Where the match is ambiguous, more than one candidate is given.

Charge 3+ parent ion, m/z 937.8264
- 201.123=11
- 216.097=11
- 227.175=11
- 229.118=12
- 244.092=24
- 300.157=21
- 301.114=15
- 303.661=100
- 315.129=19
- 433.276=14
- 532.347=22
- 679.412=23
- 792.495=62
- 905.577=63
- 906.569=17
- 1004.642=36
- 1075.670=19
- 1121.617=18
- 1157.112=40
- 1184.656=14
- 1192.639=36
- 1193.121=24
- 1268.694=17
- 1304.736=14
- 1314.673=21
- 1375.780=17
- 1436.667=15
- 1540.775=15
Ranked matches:
- LADQAYDFVRDAAANDAVILFVGTKK [very likely]
Mods: none | Formula: C127H199N33O39 | Precursor error: -1.0 ppm | Share of listed intensity explained: 65% | Bonds covered: 12 of 25 | Measured neutral mass: 2810.457 Da | Order not shown by the fragments: L1-D3, Y6-A13, N15-D16, G23-K26
Fragment ions: [(216.097, "internal DQ-CO"), (227.175, "internal IL"), (244.092, "internal DQ"), (300.157, "b3"), (301.114, "internal AND"), (315.129, "internal ADQ"), (433.276, "y4"), (532.347, "y5"), (679.412, "y6"), (792.495, "y7"), (905.577, "y8"), (1004.642, "y9"), (1075.670, "y10"), (1157.112, "y21++"), (1192.639, "y22++"), (1304.736, "y12"), (1375.780, "y13"), (1436.667, "b13")]

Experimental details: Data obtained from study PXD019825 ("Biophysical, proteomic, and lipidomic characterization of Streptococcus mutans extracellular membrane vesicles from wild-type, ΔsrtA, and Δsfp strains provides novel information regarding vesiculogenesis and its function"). This sample is of Streptococcus mutans serotype C origin. Recorded for this sample: material: cytoplasmic membrane; medium: Terleckyj defined medium; genotype: wild type. The sample was digested using trypsin. Run on Q Exactive HF.